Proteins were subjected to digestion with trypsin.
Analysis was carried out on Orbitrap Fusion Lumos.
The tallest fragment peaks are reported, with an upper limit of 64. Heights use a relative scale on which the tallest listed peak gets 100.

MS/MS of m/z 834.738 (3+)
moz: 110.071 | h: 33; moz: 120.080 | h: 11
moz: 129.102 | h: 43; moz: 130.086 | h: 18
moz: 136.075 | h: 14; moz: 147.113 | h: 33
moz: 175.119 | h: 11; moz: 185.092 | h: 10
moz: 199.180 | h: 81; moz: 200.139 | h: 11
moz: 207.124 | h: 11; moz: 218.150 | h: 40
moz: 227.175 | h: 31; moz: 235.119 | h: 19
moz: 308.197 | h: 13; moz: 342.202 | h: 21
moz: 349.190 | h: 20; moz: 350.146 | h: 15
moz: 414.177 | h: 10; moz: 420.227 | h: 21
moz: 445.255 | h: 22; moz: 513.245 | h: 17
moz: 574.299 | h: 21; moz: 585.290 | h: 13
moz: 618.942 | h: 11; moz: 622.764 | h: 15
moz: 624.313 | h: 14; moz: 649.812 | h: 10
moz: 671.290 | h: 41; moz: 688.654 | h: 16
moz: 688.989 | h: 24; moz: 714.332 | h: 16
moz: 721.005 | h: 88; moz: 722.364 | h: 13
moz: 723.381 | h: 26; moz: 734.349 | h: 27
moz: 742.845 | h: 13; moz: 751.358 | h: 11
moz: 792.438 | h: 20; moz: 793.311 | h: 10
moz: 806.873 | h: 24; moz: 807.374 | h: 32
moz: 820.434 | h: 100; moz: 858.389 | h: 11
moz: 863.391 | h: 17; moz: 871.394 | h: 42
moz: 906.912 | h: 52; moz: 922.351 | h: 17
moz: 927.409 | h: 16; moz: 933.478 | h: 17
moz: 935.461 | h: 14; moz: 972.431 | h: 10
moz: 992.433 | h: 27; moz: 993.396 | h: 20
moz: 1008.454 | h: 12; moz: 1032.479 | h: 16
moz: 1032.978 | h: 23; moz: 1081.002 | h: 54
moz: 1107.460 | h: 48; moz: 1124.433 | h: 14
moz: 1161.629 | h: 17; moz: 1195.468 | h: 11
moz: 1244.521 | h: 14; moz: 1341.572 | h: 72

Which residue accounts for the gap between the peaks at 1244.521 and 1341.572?
The gap comes to 97.051. The residue that fits is proline (P), residue mass 97.053.

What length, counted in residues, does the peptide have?
22 residues long.

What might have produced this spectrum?
LLDPPLHEFVPHDEEGQEAMAK - confident, 99%

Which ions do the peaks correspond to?
110.071 -> Imm-H; 120.080 -> Imm-F; 129.102 -> y1-18; 130.086 -> y1-17; 147.113 -> y1; 199.180 -> a2; 200.139 -> y2-18; 207.124 -> int. PH-28; 218.150 -> y2; 227.175 -> b2; 235.119 -> int. PH; 308.197 -> int. PPL; 342.202 -> b3; 349.190 -> y3; 350.146 -> int. PHD; 414.177 -> int. HEF; 420.227 -> y4; 445.255 -> int. PPLH; 513.245 -> int. HEFV; 574.299 -> int. PPLHE; 622.764 -> y11(2+); 624.313 -> int. PLHEF; 671.290 -> y12(2+); 721.005 -> y19(3+); 723.381 -> int. PLHEFV; 734.349 -> y7; 863.391 -> y8; 927.409 -> y16(2+); 992.433 -> y9; 1032.479 -> y18(2+); 1032.978 -> b18-18(2+); 1081.002 -> y19(2+); 1107.460 -> y10; 1161.629 -> b10; 1244.521 -> y11; 1341.572 -> y12